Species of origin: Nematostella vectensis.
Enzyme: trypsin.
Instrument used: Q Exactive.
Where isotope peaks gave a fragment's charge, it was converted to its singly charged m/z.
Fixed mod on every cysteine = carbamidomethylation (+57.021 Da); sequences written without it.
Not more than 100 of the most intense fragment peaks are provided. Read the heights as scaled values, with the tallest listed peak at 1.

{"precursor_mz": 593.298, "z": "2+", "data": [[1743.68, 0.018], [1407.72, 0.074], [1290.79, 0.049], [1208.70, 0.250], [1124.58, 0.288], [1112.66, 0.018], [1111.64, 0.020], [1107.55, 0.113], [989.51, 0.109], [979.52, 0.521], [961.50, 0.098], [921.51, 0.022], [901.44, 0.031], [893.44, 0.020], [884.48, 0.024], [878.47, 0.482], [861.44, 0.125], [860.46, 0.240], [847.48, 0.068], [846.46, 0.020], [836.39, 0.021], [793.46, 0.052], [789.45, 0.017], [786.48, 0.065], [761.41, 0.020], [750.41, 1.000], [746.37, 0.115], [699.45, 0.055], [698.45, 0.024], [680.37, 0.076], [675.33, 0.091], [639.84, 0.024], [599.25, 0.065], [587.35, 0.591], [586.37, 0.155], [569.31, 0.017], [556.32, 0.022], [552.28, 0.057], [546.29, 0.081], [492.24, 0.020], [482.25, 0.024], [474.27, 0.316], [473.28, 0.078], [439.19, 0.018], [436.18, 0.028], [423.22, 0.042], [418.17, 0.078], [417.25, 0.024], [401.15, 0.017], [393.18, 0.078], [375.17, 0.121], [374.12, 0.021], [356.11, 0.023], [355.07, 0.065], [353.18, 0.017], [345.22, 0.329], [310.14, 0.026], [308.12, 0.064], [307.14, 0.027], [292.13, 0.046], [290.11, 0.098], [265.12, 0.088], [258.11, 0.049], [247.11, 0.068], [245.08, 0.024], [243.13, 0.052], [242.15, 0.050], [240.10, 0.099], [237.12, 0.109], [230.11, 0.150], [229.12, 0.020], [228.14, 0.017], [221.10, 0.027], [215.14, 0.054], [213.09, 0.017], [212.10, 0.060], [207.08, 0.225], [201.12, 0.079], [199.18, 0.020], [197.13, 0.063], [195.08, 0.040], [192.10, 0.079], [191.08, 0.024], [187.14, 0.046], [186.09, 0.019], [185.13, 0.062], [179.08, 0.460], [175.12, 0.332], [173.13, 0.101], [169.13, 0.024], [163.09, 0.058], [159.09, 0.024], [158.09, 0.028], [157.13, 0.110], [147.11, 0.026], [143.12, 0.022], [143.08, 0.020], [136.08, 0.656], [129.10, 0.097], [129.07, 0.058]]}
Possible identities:
* [Carbamyl]-YTQYLEGIR (80%)
* another sequence or form (20%)
Fragment assignments: 136.08 Y immonium; 158.09 y1-NH3; 175.12 y1; 179.08 a1; 207.08 b1; 212.10 int(TQ-H2O); 215.14 int(LE-CO); 230.11 int(TQ); 243.13 int(LE); 290.11 b2-H2O; 292.13 int(QY); 308.12 b2; 345.22 y3; 375.17 int(TQY-H2O); 393.18 int(TQY); 418.17 b3-H2O; 436.18 b3; 474.27 y4; 587.35 y5; 599.25 b4; 750.41 y6; 860.46 y7-H2O; 861.44 y7-NH3; 878.47 y7; 961.50 y8-H2O; 979.52 y8